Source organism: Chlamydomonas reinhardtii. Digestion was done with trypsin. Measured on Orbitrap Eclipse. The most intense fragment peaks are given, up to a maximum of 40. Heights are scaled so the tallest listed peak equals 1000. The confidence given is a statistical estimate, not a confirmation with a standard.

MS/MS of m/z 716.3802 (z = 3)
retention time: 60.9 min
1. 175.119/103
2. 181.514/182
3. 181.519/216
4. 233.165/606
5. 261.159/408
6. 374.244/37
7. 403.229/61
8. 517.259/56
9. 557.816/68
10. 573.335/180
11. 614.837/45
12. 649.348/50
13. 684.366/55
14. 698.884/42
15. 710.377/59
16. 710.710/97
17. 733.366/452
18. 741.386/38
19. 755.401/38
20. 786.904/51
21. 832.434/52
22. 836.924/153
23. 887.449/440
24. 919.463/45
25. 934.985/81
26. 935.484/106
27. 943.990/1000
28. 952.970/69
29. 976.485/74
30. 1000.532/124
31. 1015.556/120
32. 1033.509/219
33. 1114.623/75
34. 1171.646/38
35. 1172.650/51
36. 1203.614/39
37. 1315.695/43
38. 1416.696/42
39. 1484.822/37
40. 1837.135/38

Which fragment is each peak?
943.99 is y18²⁺, 233.17 is a2, 733.37 is y6, 887.45 is y17²⁺, 261.16 is b2, 1033.51 is y10, 573.34 is y5, 836.92 is y16²⁺, 1000.53 is y19²⁺, 1015.56 is b9, 935.48 is y18-NH3²⁺, 175.12 is y1, 710.71 is precursor-NH3³⁺, 934.99 is y18-H2O²⁺, 1114.62 is b10, 976.49 is y9, 557.82 is b10²⁺, 403.23 is y3, 710.38 is precursor-H2O³⁺, 517.26 is y10²⁺, 832.43 is y7, 1172.65 is b11+i, 649.35 is b13-H2O²⁺, 614.84 is b12²⁺, 919.46 is y8, 1315.70 is b13, 698.88 is b14-H2O²⁺, 1203.61 is y12, 1171.65 is b11, 374.24 is b3

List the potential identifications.
FLLTTRPDAVGGSVC(cam)GLLDR (prob. 99%)

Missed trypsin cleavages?
Missed cleavages: none.

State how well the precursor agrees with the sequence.
The theoretical value, m/z 716.3808, yields a relative error of -0.8 ppm.

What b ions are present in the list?
b2, b3, b9, b10, b11, b12 and b13.